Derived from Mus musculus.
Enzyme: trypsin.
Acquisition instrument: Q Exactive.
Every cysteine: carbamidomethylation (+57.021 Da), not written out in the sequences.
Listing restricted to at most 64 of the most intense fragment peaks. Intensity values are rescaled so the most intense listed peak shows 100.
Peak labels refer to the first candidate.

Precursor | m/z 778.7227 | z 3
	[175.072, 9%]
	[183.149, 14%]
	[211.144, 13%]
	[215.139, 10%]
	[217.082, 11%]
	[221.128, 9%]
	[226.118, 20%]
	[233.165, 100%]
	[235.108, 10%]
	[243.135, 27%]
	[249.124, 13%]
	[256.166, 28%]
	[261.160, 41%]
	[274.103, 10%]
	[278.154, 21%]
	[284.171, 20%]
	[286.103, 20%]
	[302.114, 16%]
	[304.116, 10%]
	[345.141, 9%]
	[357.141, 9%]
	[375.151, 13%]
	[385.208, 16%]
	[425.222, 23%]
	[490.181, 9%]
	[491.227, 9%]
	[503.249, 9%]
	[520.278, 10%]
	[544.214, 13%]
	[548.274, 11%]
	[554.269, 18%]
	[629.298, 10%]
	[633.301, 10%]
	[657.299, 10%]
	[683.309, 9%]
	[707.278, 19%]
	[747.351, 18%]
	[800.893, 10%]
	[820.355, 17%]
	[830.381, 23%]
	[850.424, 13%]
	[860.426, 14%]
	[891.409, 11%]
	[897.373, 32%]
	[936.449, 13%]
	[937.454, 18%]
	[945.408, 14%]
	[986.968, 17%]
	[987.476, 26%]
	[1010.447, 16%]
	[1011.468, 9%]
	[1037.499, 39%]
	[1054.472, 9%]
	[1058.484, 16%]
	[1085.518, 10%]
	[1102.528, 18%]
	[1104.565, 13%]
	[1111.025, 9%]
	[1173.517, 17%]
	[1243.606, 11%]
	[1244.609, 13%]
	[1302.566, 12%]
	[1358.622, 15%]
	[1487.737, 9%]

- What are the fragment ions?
  a2 at 233.165, b2 at 261.160, y18 2+ at 1037.499, y17 2+ iso1 at 987.476, y3 at 425.222, y6 at 830.381, y2 at 278.154, y19-NH3 2+ at 1102.528, y4 at 554.269, y17 2+ at 986.968, y8 at 1058.484, y11 at 1358.622, y7 at 945.408, y16 2+ at 936.449, internal-FT at 249.124, internal-TTGD at 375.151, y14 2+ at 850.424, y10 iso1 at 1244.609, y10 at 1243.606, b5 at 520.278, internal-TGD at 274.103, y13 2+ at 800.893, b19-H2O 2+ at 1085.518, internal-FT-CO at 221.128, b14-NH3 at 1487.737, y5 at 683.309, y19 2+ at 1111.025

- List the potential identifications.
  IFTTGDVNKDGKLDFEEFMK (99%)